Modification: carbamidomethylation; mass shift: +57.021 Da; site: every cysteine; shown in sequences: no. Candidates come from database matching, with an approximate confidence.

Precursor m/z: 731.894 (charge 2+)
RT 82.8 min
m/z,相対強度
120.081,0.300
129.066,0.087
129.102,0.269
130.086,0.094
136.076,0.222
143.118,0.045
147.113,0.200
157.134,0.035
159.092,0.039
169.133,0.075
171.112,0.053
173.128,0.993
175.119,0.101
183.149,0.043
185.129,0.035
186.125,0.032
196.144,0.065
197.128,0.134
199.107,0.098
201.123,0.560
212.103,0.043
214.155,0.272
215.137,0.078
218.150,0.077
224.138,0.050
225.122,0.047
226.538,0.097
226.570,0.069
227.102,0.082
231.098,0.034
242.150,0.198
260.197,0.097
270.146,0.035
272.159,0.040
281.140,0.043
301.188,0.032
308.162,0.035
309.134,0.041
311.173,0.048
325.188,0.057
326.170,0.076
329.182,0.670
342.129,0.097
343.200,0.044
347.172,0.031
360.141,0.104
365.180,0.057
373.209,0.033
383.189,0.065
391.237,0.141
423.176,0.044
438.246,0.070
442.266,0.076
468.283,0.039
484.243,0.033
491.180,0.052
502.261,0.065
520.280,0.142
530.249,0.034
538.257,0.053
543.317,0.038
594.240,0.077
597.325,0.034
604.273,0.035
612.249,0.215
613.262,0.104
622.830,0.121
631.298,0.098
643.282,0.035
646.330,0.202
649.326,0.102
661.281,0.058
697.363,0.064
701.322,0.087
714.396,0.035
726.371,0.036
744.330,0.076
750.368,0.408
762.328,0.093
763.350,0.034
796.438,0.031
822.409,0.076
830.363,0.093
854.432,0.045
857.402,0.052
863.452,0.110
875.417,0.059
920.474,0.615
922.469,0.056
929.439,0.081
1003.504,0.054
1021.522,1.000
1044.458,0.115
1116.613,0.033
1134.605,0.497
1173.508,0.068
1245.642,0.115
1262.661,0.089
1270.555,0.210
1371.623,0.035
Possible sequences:
  SLQITGITEEMLK (0.99)
Matched intensity: 63%
Bonds covered: 11 of 12
From protein: DNA polymerase III PolC-type (polC, H9UEM6)
Protein's organism: Fervidobacterium pennivorans
Order not fixed by the main ion series: S1-L2
Fragment ions: y9 at 1021.522, a2 at 173.128, b3 at 329.182, y8 at 920.474, b2 at 201.123, y10 at 1134.605, y6 at 750.368, internal LQ-CO at 214.155, y1-H2O at 129.102, y1 at 147.113, internal LQ at 242.150, y4 at 520.280, y3 at 391.237, internal IT-H2O at 197.128, y11-H2O^2+ at 622.830, y11-NH3 at 1245.642, y7 at 863.452, internal TEE at 360.141, y5 at 649.326, y2 at 260.197, internal TEE-H2O at 342.129, y1-NH3 at 130.086, y11 at 1262.661, internal IT at 215.137, b4 at 442.266, internal QIT-H2O at 325.188, y9-H2O at 1003.504, internal GI at 171.112, internal TEEM at 491.180, b3-H2O at 311.173, internal GI-CO at 143.118, internal QIT at 343.200, internal ITG at 272.159, b5 at 543.317, internal TE at 231.098, internal TGIT at 373.209, a3 at 301.188

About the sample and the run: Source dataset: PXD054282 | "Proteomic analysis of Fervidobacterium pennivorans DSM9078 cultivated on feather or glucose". Sample species: Fervidobacterium pennivorans DSM 9078. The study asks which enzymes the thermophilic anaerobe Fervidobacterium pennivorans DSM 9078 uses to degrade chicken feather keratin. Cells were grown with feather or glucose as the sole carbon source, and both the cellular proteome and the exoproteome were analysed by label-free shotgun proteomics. The peptides come from proteins digested with trypsin. Instrument | Orbitrap Exploris 480.